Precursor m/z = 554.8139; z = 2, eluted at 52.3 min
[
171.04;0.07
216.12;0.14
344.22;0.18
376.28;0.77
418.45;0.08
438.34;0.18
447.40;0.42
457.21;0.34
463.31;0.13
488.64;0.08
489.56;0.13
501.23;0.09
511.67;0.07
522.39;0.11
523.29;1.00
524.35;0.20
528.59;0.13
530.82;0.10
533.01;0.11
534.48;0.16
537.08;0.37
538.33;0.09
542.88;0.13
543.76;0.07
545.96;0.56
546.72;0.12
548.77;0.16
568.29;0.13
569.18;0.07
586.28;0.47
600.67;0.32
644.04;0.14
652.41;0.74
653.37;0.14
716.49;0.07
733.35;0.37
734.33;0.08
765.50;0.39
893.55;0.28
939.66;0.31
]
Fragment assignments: 376.28: y1+, 523.29: y2+, 652.41: y3+, 765.50: y4+, 893.55: y5+, 447.40: y5++, 216.12: b2+, 344.22: b3+, 457.21: b4+, 586.28: b5+, 733.35: b6+, 438.34: y5-H2O++, 568.29: b5-H2O+, 716.49: b6-NH3+, 545.96: prec-H2O++, 524.35: y2+ 13C, 653.37: y3+ 13C, 734.33: b6+ 13C
Leading candidate: SQQLEFK[TMT6plex] (99%)
Elemental formula: C47[13C]4H82N11[15N]O15
Mass error: +0.5 ppm
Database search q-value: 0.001
Species: Homo sapiens
Residues the ladder does not order: S1-Q2

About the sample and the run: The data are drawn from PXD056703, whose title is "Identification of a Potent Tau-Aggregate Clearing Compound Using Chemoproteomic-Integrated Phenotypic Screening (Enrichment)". The material is from Homo sapiens. Experimental condition: strain: SH-SY5Y; material: cell lysate; extract: streptavidin enrichment of probe-labelled proteins. Digestion of the proteins employed trypsin. Measured on Orbitrap Fusion Lumos (CID). Fragment masses are of low resolution, good to about 0.5 m/z.